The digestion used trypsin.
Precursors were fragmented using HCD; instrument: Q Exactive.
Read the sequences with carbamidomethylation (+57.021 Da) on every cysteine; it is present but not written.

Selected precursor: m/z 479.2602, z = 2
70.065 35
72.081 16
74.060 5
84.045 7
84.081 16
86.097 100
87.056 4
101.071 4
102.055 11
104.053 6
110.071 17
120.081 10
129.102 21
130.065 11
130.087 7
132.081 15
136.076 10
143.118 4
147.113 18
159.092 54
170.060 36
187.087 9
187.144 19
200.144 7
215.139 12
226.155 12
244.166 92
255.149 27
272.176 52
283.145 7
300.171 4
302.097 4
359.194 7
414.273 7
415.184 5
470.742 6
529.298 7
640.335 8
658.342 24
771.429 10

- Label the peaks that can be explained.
    147.113 y1 +K
  244.166 y2 +P
  414.273 y4 +GI
  529.298 y5 +D
  658.342 y6 +E
  771.429 y7 +I
  300.171 b2 +WI
  129.102 y1-H2O
  130.087 y1-NH3
  226.155 y2-H2O
  640.335 y6-H2O
  272.176 a2
  470.742 parent-NH3²⁺
  302.097 int(EDG)
  415.184 int(IEDG)
  70.065 imm P
  84.045 imm E-H2O
  84.081 imm K-NH3
  86.097 imm L/I
  102.055 imm E
  159.092 imm W

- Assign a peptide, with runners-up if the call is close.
  WIEDGIPK
Est. probability: 0.99
Lower-ranked matches: -

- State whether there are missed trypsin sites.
  The peptide contains none.

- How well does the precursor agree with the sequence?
  From the calculated m/z, 479.2556, an error of +9.5 ppm follows.

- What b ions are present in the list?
  b2.

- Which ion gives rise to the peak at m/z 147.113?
  m/z 147.113 corresponds to y1, i.e. the last residue (K), charge 1+.